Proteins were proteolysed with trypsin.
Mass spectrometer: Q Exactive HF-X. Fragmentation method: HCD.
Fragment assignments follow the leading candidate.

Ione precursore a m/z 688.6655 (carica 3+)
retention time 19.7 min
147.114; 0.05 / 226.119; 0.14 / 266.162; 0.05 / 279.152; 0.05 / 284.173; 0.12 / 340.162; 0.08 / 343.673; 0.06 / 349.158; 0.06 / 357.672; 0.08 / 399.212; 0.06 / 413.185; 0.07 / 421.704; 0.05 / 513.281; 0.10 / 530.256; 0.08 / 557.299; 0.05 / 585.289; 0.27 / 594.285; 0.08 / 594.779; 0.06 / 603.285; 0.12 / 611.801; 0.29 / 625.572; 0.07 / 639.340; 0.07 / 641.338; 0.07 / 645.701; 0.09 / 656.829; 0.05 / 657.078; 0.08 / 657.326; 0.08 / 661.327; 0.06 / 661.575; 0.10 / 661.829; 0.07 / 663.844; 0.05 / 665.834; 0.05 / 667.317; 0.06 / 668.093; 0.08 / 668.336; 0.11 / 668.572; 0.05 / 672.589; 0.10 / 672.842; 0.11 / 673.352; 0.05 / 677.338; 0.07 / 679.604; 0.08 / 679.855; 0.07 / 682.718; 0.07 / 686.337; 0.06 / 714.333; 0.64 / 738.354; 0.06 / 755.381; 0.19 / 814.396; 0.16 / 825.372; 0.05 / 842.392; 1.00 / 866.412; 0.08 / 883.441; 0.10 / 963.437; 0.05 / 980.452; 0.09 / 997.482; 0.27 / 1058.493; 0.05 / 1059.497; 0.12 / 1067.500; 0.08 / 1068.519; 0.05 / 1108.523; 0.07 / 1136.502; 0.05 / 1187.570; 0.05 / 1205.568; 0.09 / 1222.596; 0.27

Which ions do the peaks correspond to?
y1 = 147.114, internal QP = 226.119, y2-H2O = 266.162, y2 = 284.173, internal PQN = 340.162, b6-NH3++ = 349.158, b6++ = 357.672, b4 = 399.212, b7-NH3++ = 413.185, b7++ = 421.704, y4 = 513.281, a5 = 557.299, b5 = 585.289, y10-NH3++ = 603.285, y10++ = 611.801, y5 = 641.338, y11-NH3++ = 667.317, a6 = 686.337, b6 = 714.333, y6-NH3 = 738.354, y6 = 755.381, a7 = 814.396, b7-NH3 = 825.372, b7 = 842.392, y7-NH3 = 866.412, y7 = 883.441, y8-NH3 = 980.452, y8 = 997.482, b9 = 1067.500, y9-NH3 = 1108.523, y10-NH3 = 1205.568, y10 = 1222.596

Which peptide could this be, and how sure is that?
  ARGNWEQPQNQNQTQHK - 0.99